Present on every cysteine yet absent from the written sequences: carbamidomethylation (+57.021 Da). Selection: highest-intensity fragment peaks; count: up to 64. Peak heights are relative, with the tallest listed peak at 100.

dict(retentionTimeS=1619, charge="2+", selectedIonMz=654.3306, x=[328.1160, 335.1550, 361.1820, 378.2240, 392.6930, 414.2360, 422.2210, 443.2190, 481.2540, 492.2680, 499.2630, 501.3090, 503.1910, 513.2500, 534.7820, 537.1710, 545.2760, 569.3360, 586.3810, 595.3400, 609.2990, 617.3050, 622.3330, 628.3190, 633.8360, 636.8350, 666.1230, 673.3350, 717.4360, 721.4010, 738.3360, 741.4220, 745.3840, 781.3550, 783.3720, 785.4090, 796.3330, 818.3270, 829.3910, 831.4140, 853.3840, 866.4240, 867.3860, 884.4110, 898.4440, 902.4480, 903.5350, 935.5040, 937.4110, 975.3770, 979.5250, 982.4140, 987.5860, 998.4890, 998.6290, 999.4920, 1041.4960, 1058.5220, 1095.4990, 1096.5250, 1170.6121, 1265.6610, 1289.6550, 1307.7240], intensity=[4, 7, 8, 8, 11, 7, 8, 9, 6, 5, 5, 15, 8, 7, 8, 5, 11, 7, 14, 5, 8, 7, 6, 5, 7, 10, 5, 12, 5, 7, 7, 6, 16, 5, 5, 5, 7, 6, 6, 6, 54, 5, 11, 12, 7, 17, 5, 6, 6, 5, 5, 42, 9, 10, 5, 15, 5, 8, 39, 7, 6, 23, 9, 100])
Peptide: LVLEDETFADR, 0.70 / IVLEDETFADR, 0.30
Leucine and isoleucine cannot be told apart here.
Annotated peaks, taking the likeliest candidate:
- y3, 361.1820
- y5, 609.2990
- y6, 738.3360
- y7, 853.3840
- y8, 982.4140
- y9, 1095.4990

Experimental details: Derived from Phytophthora nicotianae. Sample conditions: material: zoospore flagella membrane fraction; time: zoospore stage; medium: V8 liquid medium, then 2% water agar for 7 days, zoospores released in water; extract: membrane-enriched (Mem-PER), SDS-PAGE gel band in-gel tryptic digest. The protease here was trypsin. Acquired on timsTOF Pro.